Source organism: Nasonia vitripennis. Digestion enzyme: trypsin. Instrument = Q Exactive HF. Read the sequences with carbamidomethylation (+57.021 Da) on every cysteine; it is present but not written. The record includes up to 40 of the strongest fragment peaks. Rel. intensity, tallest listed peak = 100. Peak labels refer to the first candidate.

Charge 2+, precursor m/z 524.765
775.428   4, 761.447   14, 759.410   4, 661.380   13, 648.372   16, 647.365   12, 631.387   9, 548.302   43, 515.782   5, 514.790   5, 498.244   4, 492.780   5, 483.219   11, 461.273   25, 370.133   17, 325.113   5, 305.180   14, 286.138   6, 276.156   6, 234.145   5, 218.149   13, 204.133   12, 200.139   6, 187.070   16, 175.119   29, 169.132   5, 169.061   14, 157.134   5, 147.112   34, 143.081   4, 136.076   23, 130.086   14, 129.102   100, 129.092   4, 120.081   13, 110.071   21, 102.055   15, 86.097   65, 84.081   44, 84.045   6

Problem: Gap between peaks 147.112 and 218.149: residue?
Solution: A difference of 71.037 is observed; it matches alanine (A), residue mass 71.037.

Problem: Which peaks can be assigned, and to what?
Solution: {"147.112": "y1+ +K", "218.149": "y2+ +A", "305.180": "y3+ +S", "461.273": "y5+ +GV", "548.302": "y6+ +S", "661.380": "y7+ +L", "775.428": "y8+ +N", "187.070": "b2+ +EG", "129.102": "y1-H2O+", "130.086": "y1-NH3+", "200.139": "y2-H2O+", "169.061": "b2-H2O+", "370.133": "b4-H2O+", "483.219": "b5-H2O+", "102.055": "a1+", "84.045": "immonium E-H2O", "84.081": "immonium K-NH3", "86.097": "immonium L/I"}

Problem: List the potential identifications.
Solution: EGSNLSGVSAK - probable, 90%

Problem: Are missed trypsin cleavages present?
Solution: Missed sites: 0.

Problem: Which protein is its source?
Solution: Suppressor of fused homolog (100116584, A0A7M7G2W3), residues 284 to 294.